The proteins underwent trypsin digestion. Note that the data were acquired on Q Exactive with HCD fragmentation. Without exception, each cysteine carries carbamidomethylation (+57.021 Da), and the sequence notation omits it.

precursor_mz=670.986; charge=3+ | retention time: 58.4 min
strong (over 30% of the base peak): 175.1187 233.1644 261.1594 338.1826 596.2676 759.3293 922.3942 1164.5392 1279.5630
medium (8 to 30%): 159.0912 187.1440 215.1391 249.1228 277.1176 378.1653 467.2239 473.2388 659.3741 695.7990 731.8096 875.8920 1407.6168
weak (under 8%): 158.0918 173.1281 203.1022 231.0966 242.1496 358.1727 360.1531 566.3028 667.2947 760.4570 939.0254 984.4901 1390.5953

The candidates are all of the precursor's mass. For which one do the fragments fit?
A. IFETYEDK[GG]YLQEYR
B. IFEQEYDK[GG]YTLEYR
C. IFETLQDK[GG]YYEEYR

C, that is, IFETLQDK[GG]YYEEYR.

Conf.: 0.99
Ion assignments: y1-NH3 = 158.0918, y1 = 175.1187, int(TL-CO) = 187.1440, int(ET-CO) = 203.1022, int(TL) = 215.1391, int(ET) = 231.0966, a2 = 233.1644, int(LQ) = 242.1496, int(FE-CO) = 249.1228, b2 = 261.1594, int(FE) = 277.1176, y2 = 338.1826, int(DK[GG]) = 358.1727, int(FET-H2O) = 360.1531, int(FET) = 378.1653, y3 = 467.2239, b4-H2O = 473.2388, y4 = 596.2676, y9-NH3²⁺ = 695.7990, y5 = 759.3293, y12²⁺ = 875.8920, y6 = 922.3942, y7 = 1164.5392, y8 = 1279.5630, y9-NH3 = 1390.5953, y9 = 1407.6168